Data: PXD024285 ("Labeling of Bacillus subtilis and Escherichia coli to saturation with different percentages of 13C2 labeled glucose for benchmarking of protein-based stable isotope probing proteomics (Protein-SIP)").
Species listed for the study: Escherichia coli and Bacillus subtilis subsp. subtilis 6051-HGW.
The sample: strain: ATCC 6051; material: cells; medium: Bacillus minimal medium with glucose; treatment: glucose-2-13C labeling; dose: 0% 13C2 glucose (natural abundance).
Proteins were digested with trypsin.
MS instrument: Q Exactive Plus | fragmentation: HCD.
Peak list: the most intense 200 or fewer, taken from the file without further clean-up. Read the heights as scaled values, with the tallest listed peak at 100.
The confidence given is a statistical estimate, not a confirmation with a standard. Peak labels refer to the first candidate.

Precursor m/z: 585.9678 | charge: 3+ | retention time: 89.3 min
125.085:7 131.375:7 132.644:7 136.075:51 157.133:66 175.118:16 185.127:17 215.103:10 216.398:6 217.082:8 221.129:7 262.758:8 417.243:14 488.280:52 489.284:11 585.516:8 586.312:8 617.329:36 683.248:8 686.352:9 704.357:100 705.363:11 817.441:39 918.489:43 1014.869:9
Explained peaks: y(1) +R at 175.12 | y(3) +LE at 417.24 | y(4) +A at 488.28 | y(5) +E at 617.33 | y(6) +S at 704.36 | y(7) +L at 817.44 | y(8) +T at 918.49 | b(2) +AL at 185.13 | y(6)-H2O at 686.35 | a(2) at 157.13 | SE internal at 217.08 | imm(Y) at 136.08 | y(4) M+1 at 489.28 | y(6) M+1 at 705.36
Peptide call: ALYTNQFTLSEALER
Estimated probability: 99%
PTMs: none; Formula: C78H122N20O26; Precursor mass error: -1.3 ppm; Matched intensity: 85%; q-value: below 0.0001; Protein: 1-(5-phosphoribosyl)-5-[(5-phosphoribosylamino)methylideneamino] imidazole-4-carboxamide isomerase (hisA, O35006); Species: Bacillus subtilis; Neutral mass: 1754.882 Da; Order not shown by the fragments: A1-L2, Y3-F7, L13-E14